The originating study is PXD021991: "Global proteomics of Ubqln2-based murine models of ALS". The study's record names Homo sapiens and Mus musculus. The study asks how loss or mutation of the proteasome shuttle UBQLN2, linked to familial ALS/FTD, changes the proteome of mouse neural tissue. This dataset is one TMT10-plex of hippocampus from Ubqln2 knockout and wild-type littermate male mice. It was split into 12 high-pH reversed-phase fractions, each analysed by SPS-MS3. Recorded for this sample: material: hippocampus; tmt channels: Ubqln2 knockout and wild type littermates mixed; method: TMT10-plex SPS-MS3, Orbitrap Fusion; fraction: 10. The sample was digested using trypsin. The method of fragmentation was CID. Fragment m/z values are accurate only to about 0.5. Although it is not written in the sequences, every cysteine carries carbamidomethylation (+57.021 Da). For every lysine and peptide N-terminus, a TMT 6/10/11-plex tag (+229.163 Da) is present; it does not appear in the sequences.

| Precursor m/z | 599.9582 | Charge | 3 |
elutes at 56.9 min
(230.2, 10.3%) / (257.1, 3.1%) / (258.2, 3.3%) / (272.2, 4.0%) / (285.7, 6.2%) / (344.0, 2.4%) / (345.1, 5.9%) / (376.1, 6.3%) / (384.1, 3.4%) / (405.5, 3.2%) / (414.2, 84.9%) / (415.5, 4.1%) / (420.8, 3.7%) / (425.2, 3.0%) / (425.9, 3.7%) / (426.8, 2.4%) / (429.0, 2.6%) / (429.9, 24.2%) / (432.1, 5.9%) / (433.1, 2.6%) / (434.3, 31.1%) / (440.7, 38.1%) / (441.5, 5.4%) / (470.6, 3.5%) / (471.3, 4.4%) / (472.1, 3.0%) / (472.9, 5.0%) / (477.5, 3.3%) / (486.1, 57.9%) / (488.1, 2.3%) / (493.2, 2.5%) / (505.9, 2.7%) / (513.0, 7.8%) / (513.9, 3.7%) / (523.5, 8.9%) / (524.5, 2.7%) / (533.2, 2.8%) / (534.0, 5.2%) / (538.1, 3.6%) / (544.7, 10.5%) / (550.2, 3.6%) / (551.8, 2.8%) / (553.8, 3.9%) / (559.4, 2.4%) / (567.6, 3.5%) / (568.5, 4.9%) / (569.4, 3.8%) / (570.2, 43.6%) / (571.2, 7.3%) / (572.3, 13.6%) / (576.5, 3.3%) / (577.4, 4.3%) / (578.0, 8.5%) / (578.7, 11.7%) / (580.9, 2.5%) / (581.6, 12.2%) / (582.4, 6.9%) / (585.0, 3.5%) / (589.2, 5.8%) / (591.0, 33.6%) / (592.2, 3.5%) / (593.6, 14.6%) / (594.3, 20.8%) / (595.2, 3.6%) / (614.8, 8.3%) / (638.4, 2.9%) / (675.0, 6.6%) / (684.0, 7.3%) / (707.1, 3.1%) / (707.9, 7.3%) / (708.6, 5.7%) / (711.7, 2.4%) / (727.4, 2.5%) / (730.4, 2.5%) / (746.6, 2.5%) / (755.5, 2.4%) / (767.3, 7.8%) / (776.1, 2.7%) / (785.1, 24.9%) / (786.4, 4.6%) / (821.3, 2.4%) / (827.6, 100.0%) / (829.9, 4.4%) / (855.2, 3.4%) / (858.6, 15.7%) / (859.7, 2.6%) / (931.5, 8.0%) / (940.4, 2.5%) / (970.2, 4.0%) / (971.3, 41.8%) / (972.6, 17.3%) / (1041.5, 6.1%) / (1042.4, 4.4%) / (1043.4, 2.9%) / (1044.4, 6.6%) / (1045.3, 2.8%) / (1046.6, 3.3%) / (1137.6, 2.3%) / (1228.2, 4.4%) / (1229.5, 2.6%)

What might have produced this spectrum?
QGEGPCLPCPPNSR (confidence 99%)

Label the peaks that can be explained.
{"y_7^2": 414.2, "b_2": 415.5, "b_6^2": 429.9, "b_7^2": 486.1, "y_5": 570.2, "y_5 13C": 571.2, "p-H2O^3": 594.3, "b_9^2": 614.8, "y_6": 730.4, "y_7": 827.6, "b_6": 858.6, "b_6 13C": 859.7}